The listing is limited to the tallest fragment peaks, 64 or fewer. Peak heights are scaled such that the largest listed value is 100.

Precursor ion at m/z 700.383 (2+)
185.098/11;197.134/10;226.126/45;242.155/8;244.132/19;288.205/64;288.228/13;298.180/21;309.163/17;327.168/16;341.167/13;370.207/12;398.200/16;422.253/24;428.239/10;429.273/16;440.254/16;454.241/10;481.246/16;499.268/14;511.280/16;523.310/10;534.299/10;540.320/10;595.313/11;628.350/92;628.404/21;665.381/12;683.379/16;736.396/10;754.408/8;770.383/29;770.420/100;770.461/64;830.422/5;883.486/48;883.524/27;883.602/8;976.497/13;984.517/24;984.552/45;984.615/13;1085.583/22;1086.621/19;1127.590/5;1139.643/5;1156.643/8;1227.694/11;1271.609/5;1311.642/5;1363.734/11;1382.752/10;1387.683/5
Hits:
1. ATAATTLAAPAGDLR 99%
Theoretical neutral mass: 1398.7467 Da; Intensity explained: 50%; Cleavages seen: 8 of 14; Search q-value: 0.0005; Measured neutral mass: 1398.751 Da; Order not shown by the fragments: A1-T2, P10-D13, L14-R15
Labelled peaks: y2+ = 288.205, y6+ = 628.350, y8+ = 770.420, y9+ = 883.486, y10+ = 984.552, y11+ = 1085.583, y12+ = 1156.643, y13+ = 1227.694, b3+ = 244.132, y11-H2O++ = 534.299, y12-NH3+ = 1139.643, b3-H2O+ = 226.126, b5-H2O+ = 398.200, b6-H2O+ = 499.268, b8-H2O+ = 683.379, b9-H2O+ = 754.408, PAGDL internal = 454.241

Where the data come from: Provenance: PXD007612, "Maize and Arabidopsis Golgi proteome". Species listed for the study: Arabidopsis thaliana and Zea mays. Sucrose-gradient flotation centrifugation of membranes, optional free-flow electrophoresis fractionation, acetone precipitation, overnight trypsin digestion; nanoLC on C18 ChromXP trap and analytical columns (120 min) coupled to a TripleTOF 5600 plus. The enzyme used for digestion was trypsin. Acquisition instrument: TripleTOF 5600.